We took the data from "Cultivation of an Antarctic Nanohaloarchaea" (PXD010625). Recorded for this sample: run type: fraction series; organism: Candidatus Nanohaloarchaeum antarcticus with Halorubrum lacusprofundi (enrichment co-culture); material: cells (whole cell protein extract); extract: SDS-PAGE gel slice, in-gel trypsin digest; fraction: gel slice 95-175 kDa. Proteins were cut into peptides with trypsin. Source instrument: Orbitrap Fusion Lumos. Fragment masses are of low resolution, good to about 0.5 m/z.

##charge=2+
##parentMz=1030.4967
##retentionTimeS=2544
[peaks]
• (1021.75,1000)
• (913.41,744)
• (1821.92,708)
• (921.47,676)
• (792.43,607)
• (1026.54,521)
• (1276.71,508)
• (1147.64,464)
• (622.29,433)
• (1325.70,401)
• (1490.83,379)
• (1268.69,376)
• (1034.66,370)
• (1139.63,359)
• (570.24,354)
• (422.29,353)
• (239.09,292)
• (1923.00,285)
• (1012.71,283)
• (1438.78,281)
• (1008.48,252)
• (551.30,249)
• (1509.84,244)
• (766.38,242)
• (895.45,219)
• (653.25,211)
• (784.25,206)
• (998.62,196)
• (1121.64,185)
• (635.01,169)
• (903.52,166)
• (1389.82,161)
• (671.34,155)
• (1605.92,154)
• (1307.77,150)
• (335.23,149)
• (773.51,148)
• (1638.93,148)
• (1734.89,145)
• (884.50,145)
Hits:
1) HTSEDTLELIEGLAESMGK (0.99)
Mods: none
Elemental formula: C86H142N22O34S
Monoisotopic mass: 2058.9780 Da
Backbone bonds with an ion: 16 of 18
Assignments: 239.09 b2, 335.23 y3, 422.29 y4, 551.30 y5, 570.24 b5, 622.29 y6, 635.01 b11++, 653.25 b6-H2O, 671.34 b6, 766.38 b7-H2O, 784.25 b7, 792.43 y8, 895.45 b8-H2O, 903.52 y9-H2O, 913.41 b8, 921.47 y9, 998.62 a9, 1008.48 b9-H2O, 1021.75 p-H2O++, 1026.54 b9, 1034.66 y10, 1121.64 b10-H2O, 1139.63 b10, 1147.64 y11, 1268.69 b11, 1276.71 y12, 1307.77 b12-H2O, 1325.70 b12, 1389.82 y13, 1438.78 b13, 1490.83 y14, 1509.84 b14, 1605.92 y15, 1638.93 b15, 1734.89 y16, 1821.92 y17, 1923.00 y18